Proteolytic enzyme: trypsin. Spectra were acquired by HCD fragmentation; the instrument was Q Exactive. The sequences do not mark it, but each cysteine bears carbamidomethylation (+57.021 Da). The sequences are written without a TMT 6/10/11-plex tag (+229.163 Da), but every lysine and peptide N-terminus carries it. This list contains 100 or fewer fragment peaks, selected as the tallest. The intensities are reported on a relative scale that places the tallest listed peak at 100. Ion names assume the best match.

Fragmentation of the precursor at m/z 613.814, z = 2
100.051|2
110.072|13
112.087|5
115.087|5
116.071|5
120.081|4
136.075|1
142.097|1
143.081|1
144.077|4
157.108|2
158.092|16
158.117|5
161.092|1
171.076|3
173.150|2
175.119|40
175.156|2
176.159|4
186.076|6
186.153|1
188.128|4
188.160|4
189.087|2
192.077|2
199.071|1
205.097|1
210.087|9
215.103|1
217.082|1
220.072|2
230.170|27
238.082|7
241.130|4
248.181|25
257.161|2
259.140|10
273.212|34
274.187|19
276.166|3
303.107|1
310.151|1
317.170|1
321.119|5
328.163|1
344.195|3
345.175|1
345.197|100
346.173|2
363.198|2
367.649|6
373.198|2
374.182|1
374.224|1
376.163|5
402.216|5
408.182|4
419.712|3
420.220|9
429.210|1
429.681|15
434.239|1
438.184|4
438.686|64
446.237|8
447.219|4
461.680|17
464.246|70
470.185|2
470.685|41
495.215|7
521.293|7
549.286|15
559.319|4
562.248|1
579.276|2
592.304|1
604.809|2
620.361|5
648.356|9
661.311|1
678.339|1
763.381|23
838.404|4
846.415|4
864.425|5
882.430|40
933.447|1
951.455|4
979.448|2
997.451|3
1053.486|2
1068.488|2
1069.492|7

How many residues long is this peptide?
Number of residues: 9.

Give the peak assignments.
imm R-NH3 = 112.09 | imm F = 120.08 | y1-H2O = 157.11 | y1-NH3 = 158.09 | int. TS-CO = 161.09 | int. TS-H2O = 171.08 | y1 = 175.12 | int. TS = 189.09 | int. DT-H2O = 199.07 | int. GF = 205.10 | int. VD = 215.10 | int. DT = 217.08 | cleaved tag = 230.17 | y2-NH3 = 259.14 | y2 = 276.17 | b1 = 345.20 | y3-NH3 = 346.17 | y3 = 363.20 | a2 = 374.22 | b2 = 402.22 | y4-H2O = 446.24 | y4-NH3 = 447.22 | y4 = 464.25 | a3 = 521.29 | b3 = 549.29 | y5-NH3 = 562.25 | y5 = 579.28 | precursor-H2O²⁺ = 604.81 | a4 = 620.36 | b4 = 648.36 | y6-NH3 = 661.31 | y6 = 678.34 | b5 = 763.38 | b6-H2O = 846.42 | b6 = 864.43 | y8 = 882.43 | b7-H2O = 933.45 | b7 = 951.46

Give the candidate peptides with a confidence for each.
{"N[Deamidated]GFVDTSTR": 0.99}

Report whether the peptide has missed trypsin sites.
No missed cleavages.

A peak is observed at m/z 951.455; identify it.
Identity of m/z 951.455: b7 - the first 7 residues (NGFVDTS), charge 1+.

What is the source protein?
Leucine-rich repeat-containing protein 2 (Lrrc2, Q8VDB8), residues 66 to 74.

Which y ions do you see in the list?
y1, y2, y3, y4, y5, y6 and y8.